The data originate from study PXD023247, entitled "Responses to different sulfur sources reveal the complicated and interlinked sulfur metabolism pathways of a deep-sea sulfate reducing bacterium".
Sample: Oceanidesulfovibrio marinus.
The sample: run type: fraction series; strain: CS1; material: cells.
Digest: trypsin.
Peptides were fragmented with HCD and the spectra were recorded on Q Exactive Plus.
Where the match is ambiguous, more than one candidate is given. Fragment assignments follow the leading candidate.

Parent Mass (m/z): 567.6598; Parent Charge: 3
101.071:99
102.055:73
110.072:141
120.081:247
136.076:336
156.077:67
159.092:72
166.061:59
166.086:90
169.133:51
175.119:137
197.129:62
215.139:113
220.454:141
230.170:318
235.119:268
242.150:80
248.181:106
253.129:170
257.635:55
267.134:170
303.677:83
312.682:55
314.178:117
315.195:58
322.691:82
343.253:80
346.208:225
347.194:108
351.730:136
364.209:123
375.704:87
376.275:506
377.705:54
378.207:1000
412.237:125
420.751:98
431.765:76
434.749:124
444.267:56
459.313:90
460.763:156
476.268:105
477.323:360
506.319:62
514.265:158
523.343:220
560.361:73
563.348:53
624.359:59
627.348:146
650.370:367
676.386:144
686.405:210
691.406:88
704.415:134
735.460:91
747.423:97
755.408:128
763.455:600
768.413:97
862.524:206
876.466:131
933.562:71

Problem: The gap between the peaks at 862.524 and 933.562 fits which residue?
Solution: Observed difference: 71.038. Matching residue: alanine (A). Residue mass: 71.037.

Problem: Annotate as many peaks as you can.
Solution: {"376.28": "y1", "477.32": "y2", "624.36": "y3", "312.68": "y3^2", "768.41": "y5", "506.32": "b2", "650.37": "b4", "763.46": "b5", "862.52": "b6", "933.56": "b7", "459.31": "y2-H2O", "560.36": "y3-CH4SO", "303.68": "y3-H2O^2", "347.19": "y4-H2O^2", "704.42": "y5-CH4SO", "375.70": "y5-H2O^2", "735.46": "a5", "136.08": "imm Y", "230.17": "cleaved tag"}

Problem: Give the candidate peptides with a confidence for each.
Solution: [TMT6plex]-YLSGIVAGSM[Oxidation]TK[TMT6plex] 0.99

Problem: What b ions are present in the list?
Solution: b2, b4, b5, b6 and b7.

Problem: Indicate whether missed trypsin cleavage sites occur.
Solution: None.

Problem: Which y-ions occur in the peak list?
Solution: y1, y2, y3 and y5.

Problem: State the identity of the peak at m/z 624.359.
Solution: m/z 624.359, ion y3, the last 3 residues (MTK), charge 1+.